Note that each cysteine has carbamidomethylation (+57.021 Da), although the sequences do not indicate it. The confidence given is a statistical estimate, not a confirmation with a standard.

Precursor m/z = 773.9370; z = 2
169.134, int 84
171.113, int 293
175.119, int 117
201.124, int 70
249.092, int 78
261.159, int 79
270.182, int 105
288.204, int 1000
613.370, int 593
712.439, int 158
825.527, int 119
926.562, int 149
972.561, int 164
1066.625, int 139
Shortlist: {"VAVFGM[+15.9949]TLVPLDIR": "99%"}
Modified residues: oxidation on M6; Chemical formula: C71H119N17O19S; Calculated monoisotopic mass: 1545.8589 Da; Matched intensity: 87%; Bond coverage: 8 of 13; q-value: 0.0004; Order taken from the database: V1-A2, F4-M6, P10-D12
Ion assignments: 171.113 is b2, 175.119 is y1, 249.092 is int M[+15.9949]T, 270.182 is b3, 288.204 is y2, 613.370 is y5, 712.439 is y6, 825.527 is y7, 926.562 is y8, 1066.625 is y10-CH4SO

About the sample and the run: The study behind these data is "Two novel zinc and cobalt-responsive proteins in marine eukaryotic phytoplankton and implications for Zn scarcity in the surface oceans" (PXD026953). The sample: organism: Thalassiosira pseudonana; strain: CCMP1335; material: whole cells; treatment: cobalt added (no zinc); time: log phase; medium: EDTA-buffered trace metal seawater medium. Proteins were subjected to digestion with trypsin. Measured on Q Exactive.